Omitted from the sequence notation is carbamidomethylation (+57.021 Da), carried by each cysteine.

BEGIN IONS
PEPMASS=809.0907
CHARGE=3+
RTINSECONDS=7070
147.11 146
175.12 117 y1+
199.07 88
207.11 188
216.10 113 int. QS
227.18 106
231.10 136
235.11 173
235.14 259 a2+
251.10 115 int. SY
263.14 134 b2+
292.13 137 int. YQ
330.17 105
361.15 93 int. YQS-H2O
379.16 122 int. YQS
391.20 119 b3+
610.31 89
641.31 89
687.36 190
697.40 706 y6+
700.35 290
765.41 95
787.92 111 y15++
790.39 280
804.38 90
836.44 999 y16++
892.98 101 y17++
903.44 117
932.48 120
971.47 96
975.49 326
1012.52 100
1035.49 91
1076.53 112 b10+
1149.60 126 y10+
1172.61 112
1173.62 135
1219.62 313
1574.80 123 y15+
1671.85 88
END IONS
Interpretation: VYQSYLPPGASLHSLDPLQSPR (prob. 0.90)
Chemical formula: C110H169N29O33
Monoisotopic mass: 2424.2438 Da
Mass error: +2.7 ppm
Cleavages seen: 9 of 21
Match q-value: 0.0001
From protein: Mitochondrial antiviral-signaling protein (Mavs, Q66HG9)
Residues: 91-112
Observed mass: 2424.250 Da
Order not fixed by the main ion series: V1-Y2, S4-Y5, P8-A10, S11-L12, H13-D16, P17-P21

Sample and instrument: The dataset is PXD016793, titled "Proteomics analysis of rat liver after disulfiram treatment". In terms of species, the sample is from Rattus norvegicus. The sample: strain: Sprague-Dawley; material: liver; treatment: disulfiram; dose: 100 mg/kg body weight; medium: standard diet; time: 12 weeks. Protease for the digest: trypsin. Mass spectrometer: Q Exactive. Fragmentation method: HCD.